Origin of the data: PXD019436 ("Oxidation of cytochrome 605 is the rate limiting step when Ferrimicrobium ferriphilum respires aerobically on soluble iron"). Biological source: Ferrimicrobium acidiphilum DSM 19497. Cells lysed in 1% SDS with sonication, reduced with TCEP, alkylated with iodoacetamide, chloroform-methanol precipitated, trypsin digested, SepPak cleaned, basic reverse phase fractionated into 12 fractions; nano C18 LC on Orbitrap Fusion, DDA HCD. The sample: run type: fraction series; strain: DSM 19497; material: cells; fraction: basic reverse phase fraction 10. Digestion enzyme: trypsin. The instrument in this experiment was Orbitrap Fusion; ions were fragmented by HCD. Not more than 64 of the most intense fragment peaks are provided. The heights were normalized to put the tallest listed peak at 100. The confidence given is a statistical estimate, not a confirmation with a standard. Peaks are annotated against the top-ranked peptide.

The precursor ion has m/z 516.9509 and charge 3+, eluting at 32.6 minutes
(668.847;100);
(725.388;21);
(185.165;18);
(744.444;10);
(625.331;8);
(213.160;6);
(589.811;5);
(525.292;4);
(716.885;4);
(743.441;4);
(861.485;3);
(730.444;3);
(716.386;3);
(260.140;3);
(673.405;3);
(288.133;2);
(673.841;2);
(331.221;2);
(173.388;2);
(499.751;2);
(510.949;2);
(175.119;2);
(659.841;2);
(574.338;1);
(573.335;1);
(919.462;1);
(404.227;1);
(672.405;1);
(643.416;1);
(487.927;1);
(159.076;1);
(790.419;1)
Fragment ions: 175.119 -> y1, 331.221 -> y2, 404.227 -> y6(2+), 525.292 -> y8(2+), 589.811 -> y9(2+), 625.331 -> y10(2+), 668.847 -> y11(2+), 725.388 -> y12(2+), 213.160 -> b2, 790.419 -> y6-NH3, 919.462 -> y7-NH3, 659.841 -> y11-H2O(2+), 716.386 -> y12-H2O(2+), 185.165 -> a2, 510.949 -> parent-H2O(3+), 159.076 -> SA internal, 716.885 -> y12-H2O(2+) isotope
Leading candidate: VLSAEIEALYERR (0.99)
Theoretical neutral mass: 1547.8308 Da
Mass error: +0.1 ppm
Share of listed intensity explained: 82%
Species: Ferrimicrobium acidiphilum
Precursor neutral mass: 1547.831 Da